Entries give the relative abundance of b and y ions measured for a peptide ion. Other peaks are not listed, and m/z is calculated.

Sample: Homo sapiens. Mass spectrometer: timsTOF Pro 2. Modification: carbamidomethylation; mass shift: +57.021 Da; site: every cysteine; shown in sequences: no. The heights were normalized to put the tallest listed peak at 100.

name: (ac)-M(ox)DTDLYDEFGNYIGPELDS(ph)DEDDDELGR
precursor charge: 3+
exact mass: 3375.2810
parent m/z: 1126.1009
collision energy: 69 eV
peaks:
mz 190.053, intensity 28, ion b1
mz 232.140, intensity 34, ion y2
mz 305.080, intensity 29, ion b2
mz 345.224, intensity 23, ion y3
mz 406.128, intensity 24, ion b3
mz 474.267, intensity 58, ion y4
mz 521.155, intensity 100, ion b4
mz 589.294, intensity 35, ion y5
mz 634.239, intensity 58, ion b5
mz 704.321, intensity 45, ion y6
mz 729.767, intensity 20, ion y12^2+
mz 797.302, intensity 21, ion b6
mz 819.348, intensity 31, ion y7
mz 842.815, intensity 27, ion y14^2+
mz 871.325, intensity 28, ion y15^2+
mz 912.329, intensity 37, ion b7
mz 927.867, intensity 26, ion y16^2+
mz 948.391, intensity 9, ion y8
mz 1009.399, intensity 26, ion y17^2+
mz 1041.372, intensity 8, ion b8
mz 1063.417, intensity 4, ion y9
mz 1168.466, intensity 15, ion y20^2+
mz 1188.440, intensity 8, ion b9
mz 1230.416, intensity 4, ion y10
mz 1232.987, intensity 16, ion y21^2+
mz 1290.500, intensity 8, ion y22^2+
mz 1345.443, intensity 4, ion y11
mz 1359.505, intensity 11, ion b11
mz 1372.032, intensity 26, ion y23^2+
mz 1428.574, intensity 10, ion y24^2+
mz 1458.527, intensity 25, ion y12
mz 1522.568, intensity 21, ion b12
mz 1587.569, intensity 19, ion y13
mz 1635.652, intensity 8, ion b13
mz 1684.622, intensity 16, ion y14
mz 1741.644, intensity 23, ion y15
mz 1854.728, intensity 4, ion y16
//

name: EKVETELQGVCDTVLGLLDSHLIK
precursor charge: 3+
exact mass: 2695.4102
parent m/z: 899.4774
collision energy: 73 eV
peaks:
mz 258.145, intensity 27, ion b2
mz 357.213, intensity 44, ion b3
mz 413.245, intensity 35, ion y7^2+
mz 479.248, intensity 28, ion b8^2+
mz 486.256, intensity 32, ion b4
mz 498.298, intensity 5, ion y9^2+
mz 507.759, intensity 38, ion b9^2+
mz 510.340, intensity 23, ion y4
mz 554.840, intensity 29, ion y10^2+
mz 587.304, intensity 5, ion b5
mz 597.372, intensity 21, ion y5
mz 604.374, intensity 24, ion y11^2+
mz 637.308, intensity 27, ion b11^2+
mz 712.399, intensity 24, ion y6
mz 712.411, intensity 32, ion y13^2+
mz 716.346, intensity 23, ion b6
mz 745.346, intensity 29, ion b13^2+
mz 794.880, intensity 34, ion b14^2+
mz 825.483, intensity 56, ion y7
mz 829.430, intensity 55, ion b7
mz 938.567, intensity 18, ion y8
mz 957.489, intensity 24, ion b8
mz 995.588, intensity 100, ion y9
mz 1014.510, intensity 26, ion b9
mz 1050.530, intensity 21, ion b19^2+
mz 1108.672, intensity 19, ion y10
mz 1113.579, intensity 23, ion b10
mz 1162.576, intensity 15, ion b21^2+
mz 1207.741, intensity 8, ion y11
mz 1273.609, intensity 15, ion b11
mz 1308.789, intensity 17, ion y12
mz 1388.636, intensity 25, ion b12
mz 1423.816, intensity 22, ion y13
mz 1489.684, intensity 23, ion b13
mz 1583.846, intensity 26, ion y14
mz 1588.752, intensity 26, ion b14
mz 1739.936, intensity 17, ion y16
mz 1758.858, intensity 15, ion b16
//

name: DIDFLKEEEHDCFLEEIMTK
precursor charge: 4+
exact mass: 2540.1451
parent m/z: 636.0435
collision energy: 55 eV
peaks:
mz 229.118, intensity 82, ion b2
mz 248.160, intensity 65, ion y2
mz 344.145, intensity 90, ion b3
mz 379.201, intensity 78, ion y3
mz 491.214, intensity 46, ion b4
mz 621.328, intensity 43, ion y5
mz 686.307, intensity 100, ion b11^2+
mz 711.823, intensity 77, ion y11^2+
mz 750.370, intensity 52, ion y6
mz 766.322, intensity 35, ion b12^2+
mz 863.454, intensity 62, ion y7
mz 896.398, intensity 69, ion b14^2+
mz 990.478, intensity 65, ion b8
mz 1119.520, intensity 29, ion b9
//

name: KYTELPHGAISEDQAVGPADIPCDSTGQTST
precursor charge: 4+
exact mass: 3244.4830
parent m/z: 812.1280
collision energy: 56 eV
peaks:
mz 436.204, intensity 17, ion y4
mz 499.259, intensity 48, ion b9^2+
mz 522.256, intensity 26, ion b4
mz 555.801, intensity 54, ion b10^2+
mz 594.273, intensity 18, ion y6
mz 599.317, intensity 43, ion b11^2+
mz 635.340, intensity 39, ion b5
mz 663.838, intensity 100, ion b12^2+
mz 681.305, intensity 6, ion y7
mz 721.352, intensity 58, ion b13^2+
mz 732.393, intensity 46, ion b6
mz 785.381, intensity 73, ion b14^2+
mz 820.899, intensity 60, ion b15^2+
mz 869.452, intensity 15, ion b7
mz 870.434, intensity 63, ion b16^2+
mz 898.944, intensity 51, ion b17^2+
mz 956.363, intensity 34, ion y9
mz 997.510, intensity 41, ion b9
mz 1040.503, intensity 25, ion b20^2+
mz 1053.415, intensity 61, ion y10
mz 1097.045, intensity 41, ion b21^2+
mz 1110.594, intensity 32, ion b10
mz 1166.499, intensity 8, ion y11
mz 1197.626, intensity 8, ion b11
mz 1281.526, intensity 25, ion y12
mz 1441.696, intensity 28, ion b13
mz 1506.638, intensity 34, ion y15
mz 1739.860, intensity 13, ion b16
//

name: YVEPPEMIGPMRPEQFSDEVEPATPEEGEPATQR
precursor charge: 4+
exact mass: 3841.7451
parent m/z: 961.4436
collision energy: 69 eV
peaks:
mz 175.119, intensity 7, ion y1
mz 238.135, intensity 9, ion y4^2+
mz 263.139, intensity 11, ion b2
mz 286.661, intensity 10, ion y5^2+
mz 303.178, intensity 12, ion y2
mz 392.182, intensity 14, ion b3
mz 404.225, intensity 5, ion y3
mz 475.262, intensity 8, ion y4
mz 489.234, intensity 8, ion b4
mz 557.262, intensity 50, ion y10^2+
mz 572.315, intensity 100, ion y5
mz 586.287, intensity 4, ion b5
mz 607.786, intensity 36, ion y11^2+
mz 643.305, intensity 8, ion y12^2+
mz 691.831, intensity 21, ion y13^2+
mz 700.839, intensity 9, ion b12^2+
mz 701.358, intensity 7, ion y6
mz 715.330, intensity 5, ion b6
mz 756.352, intensity 5, ion y14^2+
mz 758.379, intensity 58, ion y7
mz 846.370, intensity 7, ion b7
mz 870.408, intensity 6, ion y16^2+
mz 877.916, intensity 5, ion b15^2+
mz 887.422, intensity 31, ion y8
mz 951.450, intensity 5, ion b16^2+
mz 959.454, intensity 9, ion b8
mz 971.437, intensity 5, ion y18^2+
mz 994.966, intensity 1, ion b17^2+
mz 1016.464, intensity 18, ion y9
mz 1016.476, intensity 18, ion b9
mz 1044.971, intensity 5, ion y19^2+
mz 1052.479, intensity 4, ion b18^2+
mz 1109.001, intensity 8, ion y20^2+
mz 1113.517, intensity 77, ion y10
mz 1113.529, intensity 35, ion b10
mz 1117.001, intensity 10, ion b19^2+
mz 1166.535, intensity 7, ion b20^2+
mz 1173.522, intensity 4, ion y21^2+
mz 1214.565, intensity 7, ion y11
mz 1222.048, intensity 4, ion y22^2+
mz 1231.056, intensity 11, ion b21^2+
mz 1244.569, intensity 5, ion b11
mz 1279.583, intensity 6, ion b22^2+
mz 1285.602, intensity 8, ion y12
mz 1315.101, intensity 7, ion b23^2+
mz 1365.619, intensity 4, ion y24^2+
mz 1365.625, intensity 7, ion b24^2+
mz 1382.655, intensity 24, ion y13
mz 1400.670, intensity 3, ion b12
mz 1442.656, intensity 5, ion y26^2+
mz 1478.673, intensity 4, ion b26^2+
mz 1499.198, intensity 4, ion y27^2+
mz 1511.697, intensity 1, ion y14
mz 1571.705, intensity 4, ion b28^2+
mz 1626.766, intensity 3, ion b14
mz 1629.240, intensity 2, ion y29^2+
mz 1754.824, intensity 2, ion b15
mz 1901.892, intensity 2, ion b16
mz 1941.867, intensity 2, ion y18
//

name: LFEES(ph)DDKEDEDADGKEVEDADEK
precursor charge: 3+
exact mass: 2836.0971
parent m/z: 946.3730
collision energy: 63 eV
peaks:
mz 261.160, intensity 35, ion b2
mz 276.155, intensity 56, ion y2
mz 390.202, intensity 35, ion b3
mz 391.182, intensity 17, ion y3
mz 462.219, intensity 20, ion y4
mz 519.245, intensity 14, ion b4
mz 560.262, intensity 50, ion y10^2+
mz 577.246, intensity 42, ion y5
mz 587.221, intensity 18, ion b9^2+
mz 617.775, intensity 32, ion y11^2+
mz 653.294, intensity 41, ion y12^2+
mz 686.243, intensity 26, ion b5
mz 706.289, intensity 20, ion y6
mz 709.256, intensity 16, ion b11^2+
mz 710.807, intensity 31, ion y13^2+
mz 766.769, intensity 24, ion b12^2+
mz 775.329, intensity 21, ion y14^2+
mz 801.270, intensity 31, ion b6
mz 805.357, intensity 100, ion y7
mz 832.842, intensity 28, ion y15^2+
mz 859.801, intensity 16, ion b14^2+
mz 897.363, intensity 12, ion y16^2+
mz 916.297, intensity 14, ion b7
mz 934.400, intensity 54, ion y8
mz 952.359, intensity 25, ion b16^2+
mz 961.411, intensity 23, ion y17^2+
mz 1016.881, intensity 41, ion b17^2+
mz 1018.924, intensity 20, ion y18^2+
mz 1044.392, intensity 9, ion b8
mz 1062.495, intensity 6, ion y9
mz 1066.415, intensity 13, ion b18^2+
mz 1076.438, intensity 6, ion y19^2+
mz 1119.516, intensity 16, ion y10
mz 1159.937, intensity 13, ion y20^2+
mz 1188.450, intensity 19, ion b20^2+
mz 1234.543, intensity 13, ion y11
mz 1281.482, intensity 15, ion b22^2+
mz 1288.462, intensity 20, ion b10
mz 1288.980, intensity 9, ion y22^2+
mz 1305.580, intensity 12, ion y12
mz 1346.003, intensity 12, ion b23^2+
mz 1417.504, intensity 6, ion b11
mz 1420.607, intensity 8, ion y13
mz 1532.531, intensity 3, ion b12
mz 1549.650, intensity 10, ion y14
mz 1603.568, intensity 3, ion b13
mz 1718.595, intensity 10, ion b14
mz 1775.617, intensity 13, ion b15
mz 1793.720, intensity 14, ion y16
//

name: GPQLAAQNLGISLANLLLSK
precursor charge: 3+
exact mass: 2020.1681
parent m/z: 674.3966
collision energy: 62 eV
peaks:
mz 234.145, intensity 47, ion y2
mz 283.140, intensity 100, ion b3
mz 347.229, intensity 78, ion y3
mz 396.224, intensity 46, ion b4
mz 460.313, intensity 38, ion y4
mz 467.261, intensity 84, ion b5
mz 538.298, intensity 56, ion b6
mz 573.397, intensity 29, ion y5
mz 621.395, intensity 23, ion y12^2+
mz 666.357, intensity 52, ion b7
mz 687.440, intensity 24, ion y6
mz 742.446, intensity 32, ion y14^2+
mz 758.477, intensity 74, ion y7
mz 780.400, intensity 41, ion b8
mz 871.561, intensity 81, ion y8
mz 893.484, intensity 15, ion b9
mz 950.505, intensity 52, ion b10
mz 958.593, intensity 84, ion y9
mz 1063.589, intensity 23, ion b11
mz 1071.677, intensity 6, ion y10
mz 1128.699, intensity 20, ion y11
mz 1241.783, intensity 12, ion y12
mz 1355.826, intensity 24, ion y13
//

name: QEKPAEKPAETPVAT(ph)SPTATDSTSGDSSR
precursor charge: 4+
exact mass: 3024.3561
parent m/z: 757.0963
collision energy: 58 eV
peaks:
mz 258.108, intensity 19, ion b2
mz 342.172, intensity 25, ion b6^2+
mz 349.183, intensity 100, ion y3
mz 464.210, intensity 22, ion y4
mz 521.231, intensity 43, ion y5
mz 554.293, intensity 28, ion b5
mz 605.309, intensity 24, ion b11^2+
mz 608.263, intensity 90, ion y6
mz 641.281, intensity 38, ion y13^2+
mz 683.336, intensity 12, ion b6
mz 703.370, intensity 26, ion b13^2+
mz 709.311, intensity 53, ion y7
mz 738.888, intensity 40, ion b14^2+
mz 796.343, intensity 71, ion y8
mz 811.431, intensity 41, ion b7
mz 911.370, intensity 29, ion y9
mz 971.962, intensity 25, ion b18^2+
mz 979.521, intensity 21, ion b9
mz 1012.418, intensity 24, ion y10
mz 1083.455, intensity 10, ion y11
mz 1108.563, intensity 15, ion b10
mz 1184.503, intensity 4, ion y12
mz 1209.611, intensity 9, ion b11
mz 1281.555, intensity 9, ion y13
mz 1281.584, intensity 22, ion b25^2+
//

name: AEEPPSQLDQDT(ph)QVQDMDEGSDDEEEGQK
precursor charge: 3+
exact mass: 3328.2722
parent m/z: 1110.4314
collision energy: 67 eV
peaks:
mz 201.087, intensity 36, ion b2
mz 275.171, intensity 20, ion y2
mz 330.130, intensity 43, ion b3
mz 332.193, intensity 63, ion y3
mz 427.182, intensity 44, ion b4
mz 461.235, intensity 65, ion y4
mz 524.235, intensity 27, ion b5
mz 547.218, intensity 33, ion y10^2+
mz 590.278, intensity 60, ion y5
mz 611.267, intensity 57, ion b6
mz 669.252, intensity 46, ion y12^2+
mz 719.321, intensity 14, ion y6
mz 739.326, intensity 100, ion b7
mz 834.348, intensity 54, ion y7
mz 852.410, intensity 46, ion b8
mz 949.375, intensity 35, ion y8
mz 967.437, intensity 25, ion b9
mz 1093.428, intensity 29, ion y10
mz 1095.495, intensity 49, ion b10
mz 1117.899, intensity 35, ion y19^2+
mz 1181.929, intensity 53, ion y20^2+
mz 1210.522, intensity 36, ion b11
mz 1239.442, intensity 16, ion y21^2+
mz 1295.984, intensity 45, ion y22^2+
mz 1403.529, intensity 5, ion y24^2+
mz 1452.056, intensity 31, ion y25^2+
mz 1500.582, intensity 43, ion y26^2+
mz 1583.565, intensity 23, ion y14
//

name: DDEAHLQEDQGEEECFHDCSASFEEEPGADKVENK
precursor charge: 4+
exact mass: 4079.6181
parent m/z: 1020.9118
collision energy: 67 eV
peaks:
mz 261.156, intensity 36, ion y2
mz 341.146, intensity 55, ion b6^2+
mz 390.198, intensity 48, ion y3
mz 479.254, intensity 58, ion y9^2+
mz 489.267, intensity 46, ion y4
mz 527.210, intensity 52, ion b9^2+
mz 543.775, intensity 48, ion y10^2+
mz 568.200, intensity 100, ion b5
mz 617.362, intensity 48, ion y5
mz 619.750, intensity 59, ion b11^2+
mz 681.284, intensity 35, ion b6
mz 732.389, intensity 35, ion y6
mz 746.352, intensity 50, ion y13^2+
mz 803.426, intensity 15, ion y7
mz 809.342, intensity 41, ion b7
mz 860.447, intensity 36, ion y8
mz 938.385, intensity 30, ion b8
mz 957.500, intensity 45, ion y9
mz 1053.412, intensity 28, ion b9
mz 1086.543, intensity 35, ion y10
mz 1092.906, intensity 21, ion b18^2+
mz 1181.471, intensity 13, ion b10
mz 1215.585, intensity 23, ion y11
mz 1216.437, intensity 43, ion b20^2+
mz 1238.492, intensity 17, ion b11
mz 1251.956, intensity 39, ion b21^2+
mz 1295.472, intensity 45, ion b22^2+
mz 1357.553, intensity 43, ion y23^2+
mz 1367.535, intensity 14, ion b12
mz 1369.006, intensity 21, ion b23^2+
mz 1433.527, intensity 14, ion b24^2+
mz 1496.577, intensity 17, ion b13
mz 1498.049, intensity 23, ion b25^2+
mz 1562.570, intensity 39, ion b26^2+
mz 1785.650, intensity 23, ion b15
//